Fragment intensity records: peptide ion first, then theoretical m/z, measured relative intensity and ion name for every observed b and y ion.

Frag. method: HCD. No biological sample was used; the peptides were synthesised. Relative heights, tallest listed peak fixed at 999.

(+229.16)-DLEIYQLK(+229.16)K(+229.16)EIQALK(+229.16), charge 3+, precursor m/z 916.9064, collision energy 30
345.197 856 b1+
376.276 999 y1+
458.281 285 b2+
489.360 285 y2+
560.397 428 y3+
587.324 571 b3+
644.424 143 y7++
688.456 428 y4+
700.408 428 b4+
731.440 285 b8++
801.540 285 y5+
823.053 428 y8++
863.471 143 b5+
879.595 428 y9++
910.068 428 b9++
930.582 285 y6+
943.624 285 y10++
974.590 714 b10++
991.530 143 b6+
1025.156 428 y11++
1031.132 428 b11++
1081.698 428 y12++
1095.161 428 b12++
1130.680 428 b13++
1146.219 285 y13++
1187.222 285 b14++
1202.761 285 y14++

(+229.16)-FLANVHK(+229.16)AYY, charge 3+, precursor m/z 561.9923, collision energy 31
345.145 34 y2+
377.239 69 b1+
455.753 310 y5++
456.269 585 b6++
490.323 172 b2+
505.287 69 y6++
561.360 379 b3+
634.898 103 b7++
670.416 69 b8++
675.403 999 b4+
773.440 551 y4+
774.471 895 b5+
910.498 310 y5+

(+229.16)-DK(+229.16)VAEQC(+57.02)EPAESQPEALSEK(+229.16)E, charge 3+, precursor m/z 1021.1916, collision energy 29
345.197 100 b1+
351.731 20 b2++
401.265 10 b3++
436.784 50 b4++
501.305 100 b5++
505.318 150 y2+
565.335 100 b6++
566.308 250 y8++
630.338 20 y9++
634.361 100 y3+
645.350 190 b7++
702.455 30 b2+
709.871 829 b8++
721.393 340 y4+
758.398 190 b9++
793.916 310 b10++
801.523 50 b3+
822.420 130 y13++
834.477 170 y5+
858.437 549 b11++
872.561 50 b4+
901.953 280 b12++
905.514 190 y6+
965.983 450 b13++
1001.603 80 b5+
1034.557 70 y7+
1079.030 50 b15++
1114.549 50 b16++
1129.662 70 b6+
1131.609 999 y8+
1259.668 50 y9+
1289.692 30 b7+
1346.700 130 y10+
1359.189 20 y20++
1418.735 180 b8+
1475.743 40 y11+
1586.825 20 b10+
1643.833 60 y13+

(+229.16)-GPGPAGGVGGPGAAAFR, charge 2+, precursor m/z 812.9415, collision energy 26
175.119 250 y1+
287.192 549 b1+
384.244 70 b2+
393.224 40 y3+
441.266 200 b3+
464.262 70 y4+
609.356 150 b5+
621.323 70 y15++
666.377 50 b6+
669.849 999 y16++
689.373 120 y7+
723.399 80 b7+
746.394 70 y8+
803.416 310 y9+
822.467 290 b8+
879.489 90 b9+
936.510 130 b10+
1016.527 160 y12+
1184.617 180 y14+
1338.691 210 y16+
1450.764 50 b16+

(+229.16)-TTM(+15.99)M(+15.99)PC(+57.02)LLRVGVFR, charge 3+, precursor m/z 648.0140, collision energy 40
175.119 999 y1+
322.187 100 y2+
331.218 220 b1+
367.227 40 y6++
421.256 40 y3+
423.769 40 y7++
432.266 290 b2+
478.277 350 y4+
480.311 140 y8++
560.326 90 y9++
577.346 599 y5+
579.301 180 b3+
608.853 629 y10++
682.370 30 y11++
726.336 60 b4+
733.447 240 y6+
959.615 10 y8+
1216.698 30 y10+

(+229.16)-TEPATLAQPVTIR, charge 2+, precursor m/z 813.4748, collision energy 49
175.119 949 y1+
288.203 220 y2+
331.218 919 b1+
357.219 60 y6++
389.251 110 y3+
460.260 999 b2+
488.319 20 y4+
557.313 140 b3+
585.372 280 y5+
628.350 390 b4+
713.430 60 y6+
729.398 559 b5+
784.468 80 y7+
842.482 270 b6+
897.552 50 y8+
913.519 150 b7+
998.599 40 y9+
1041.578 50 b8+
1069.636 30 y10+
1166.689 160 y11+
1295.732 20 y12+

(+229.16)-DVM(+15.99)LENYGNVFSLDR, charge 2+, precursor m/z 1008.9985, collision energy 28
175.119 999 y1+
290.146 53 y2+
345.197 841 b1+
403.230 53 y3+
444.266 526 b2+
490.262 158 y4+
591.301 158 b3+
637.330 158 y5+
704.385 105 b4+
736.399 105 y6+
833.428 210 b5+
850.442 53 y7+
907.463 263 y8+
947.471 158 b6+
1070.526 210 y9+
1110.534 105 b7+
1167.555 105 b8+
1184.569 473 y10+
1281.598 105 b9+
1313.612 315 y11+
1380.667 53 b10+
1426.696 263 y12+
1573.732 53 y13+
1842.878 105 b14+

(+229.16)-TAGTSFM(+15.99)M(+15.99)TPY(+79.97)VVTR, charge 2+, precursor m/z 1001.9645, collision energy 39
175.119 719 y1+
276.167 380 y2+
331.218 779 b1+
375.235 190 y3+
402.255 549 b2+
459.276 380 b3+
474.303 100 y4+
560.324 400 b4+
647.356 440 b5+
717.333 30 y5+
794.425 350 b6+
814.386 999 y6+
915.434 220 y7+
941.460 100 b7+
1088.495 20 b8+
1189.543 20 b9+

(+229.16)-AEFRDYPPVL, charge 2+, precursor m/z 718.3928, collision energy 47
132.102 37 y1+
231.170 183 y2+
301.207 414 b1+
328.223 329 y3+
424.727 999 b5++
425.276 548 y4+
430.250 840 b2+
506.258 97 b6++
554.785 231 b7++
577.318 292 b3+
603.311 73 b8++
733.419 61 b4+
848.446 158 b5+
1006.536 61 y8+

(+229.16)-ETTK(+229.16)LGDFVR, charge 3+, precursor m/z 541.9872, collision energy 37
175.119 310 y1+
274.187 10 y2+
359.213 60 b1+
421.256 340 y3+
459.787 100 b4++
516.329 40 b5++
532.327 20 y7++
544.839 40 b6++
561.308 20 b3+
582.851 40 y8++
593.304 40 y5+
602.353 999 b7++
633.374 130 y9++
675.887 270 b8++
706.388 40 y6+
725.421 160 b9++

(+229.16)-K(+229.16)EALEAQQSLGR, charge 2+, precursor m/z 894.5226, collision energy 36
175.119 979 y1+
432.257 200 y4+
587.428 500 b1+
614.869 729 b7++
678.898 519 b8++
716.471 450 b2+
722.414 609 b9++
759.411 999 y7+
807.467 300 b11++
888.453 280 y8+
900.592 360 b4+
1029.635 689 b5+
1072.575 649 y10+
1100.672 330 b6+
1201.617 549 y11+
1228.730 290 b7+
1613.926 330 b11+